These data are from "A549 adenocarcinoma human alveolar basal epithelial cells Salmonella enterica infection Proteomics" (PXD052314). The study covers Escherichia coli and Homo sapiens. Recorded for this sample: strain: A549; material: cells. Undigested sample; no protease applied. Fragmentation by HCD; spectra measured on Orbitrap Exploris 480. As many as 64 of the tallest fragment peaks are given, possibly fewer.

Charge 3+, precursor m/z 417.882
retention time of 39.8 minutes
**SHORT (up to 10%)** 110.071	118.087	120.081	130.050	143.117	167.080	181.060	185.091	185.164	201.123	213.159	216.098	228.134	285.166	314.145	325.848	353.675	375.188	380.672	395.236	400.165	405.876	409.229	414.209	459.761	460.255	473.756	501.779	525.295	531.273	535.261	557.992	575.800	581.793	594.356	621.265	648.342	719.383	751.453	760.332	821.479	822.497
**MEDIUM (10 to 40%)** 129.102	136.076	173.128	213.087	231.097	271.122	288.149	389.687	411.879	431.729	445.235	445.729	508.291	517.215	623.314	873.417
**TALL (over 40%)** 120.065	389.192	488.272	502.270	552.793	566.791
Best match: ADRYDRLLET
Est. probability: 99%
Alternatives: none close
Modifications: none
Intensity explained: 29%
Cleavages seen: 4 of 9
Protein's organism: Homo sapiens
Precursor neutral mass: 1250.624 Da
Order taken from the database: A1-D5, R6-L7
Matched peaks: 120.065 -> y1 +T, 621.265 -> b5, 445.729 -> b7++ +RL, 502.270 -> b8++ +L, 566.791 -> b9++ +E, 231.097 -> y2-H2O, 581.793 -> y9-H2O++, 760.332 -> b6-NH3, 380.672 -> b6-NH3++, 873.417 -> b7-NH3, 411.879 -> precursor-H2O+++, 136.076 -> imm Y